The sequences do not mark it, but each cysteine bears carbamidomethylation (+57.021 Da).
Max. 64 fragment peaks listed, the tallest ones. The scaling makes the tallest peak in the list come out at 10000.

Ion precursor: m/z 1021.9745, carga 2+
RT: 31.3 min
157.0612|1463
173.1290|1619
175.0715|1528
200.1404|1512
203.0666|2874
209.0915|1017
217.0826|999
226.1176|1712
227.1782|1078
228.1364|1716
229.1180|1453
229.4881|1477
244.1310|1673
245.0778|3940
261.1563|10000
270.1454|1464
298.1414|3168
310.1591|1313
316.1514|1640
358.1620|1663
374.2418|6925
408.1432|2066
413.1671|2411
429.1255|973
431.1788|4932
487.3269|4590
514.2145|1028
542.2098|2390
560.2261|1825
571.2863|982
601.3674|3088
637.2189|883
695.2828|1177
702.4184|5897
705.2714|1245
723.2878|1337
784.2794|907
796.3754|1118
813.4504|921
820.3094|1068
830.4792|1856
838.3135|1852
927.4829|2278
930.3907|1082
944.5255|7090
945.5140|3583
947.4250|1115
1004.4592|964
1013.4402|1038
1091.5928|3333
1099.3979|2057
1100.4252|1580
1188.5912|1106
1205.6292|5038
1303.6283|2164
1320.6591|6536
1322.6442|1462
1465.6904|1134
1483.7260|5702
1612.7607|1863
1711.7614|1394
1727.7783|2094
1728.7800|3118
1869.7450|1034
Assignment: N(deam)SIDEYDNFNQTNLLNK
Estimated confidence: very high, 99%
Modifications: deamidation on N1; Molecular formula: C87H131N23O34; Theoretical neutral mass: 2041.9229 Da; Explained intensity: 78%; Cleavages seen: 14 of 16; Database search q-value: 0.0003; Neutral mass: 2041.934 Da
Fragment ions: 175.0715 a2 | 200.1404 int(NL-CO) | 203.0666 b2 | 217.0826 int(DE-CO) | 227.1782 int(LL) | 228.1364 int(NL) | 229.1180 int(ID) | 244.1310 y2-NH3 | 245.0778 int(DE) | 261.1563 y2 | 298.1414 b3-H2O | 316.1514 b3 | 358.1620 int(IDE) | 374.2418 y3 | 408.1432 int(DEY) | 413.1671 b4-H2O | 431.1788 b4 | 487.3269 y4 | 542.2098 b5-H2O | 560.2261 b5 | 601.3674 y5 | 702.4184 y6 | 705.2714 b6-H2O | 723.2878 b6 | 813.4504 y7-NH3 | 820.3094 b7-H2O | 830.4792 y7 | 838.3135 b7 | 927.4829 y8-NH3 | 944.5255 y8 | 1091.5928 y9 | 1188.5912 y10-NH3 | 1205.6292 y10 | 1303.6283 y11-NH3 | 1320.6591 y11 | 1483.7260 y12 | 1612.7607 y13 | 1727.7783 y14 | 1728.7800 y14 13C

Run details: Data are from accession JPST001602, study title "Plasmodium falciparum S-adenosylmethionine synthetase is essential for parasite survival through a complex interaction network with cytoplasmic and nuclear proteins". Conditions of this sample: organism: Plasmodium falciparum; strain: NF54; extract: streptavidin pull-down of biotinylated proteins; method: nanoLC-MS/MS Orbitrap Exploris 480 DDA positive mode. Digested with trypsin. Fragmented by HCD.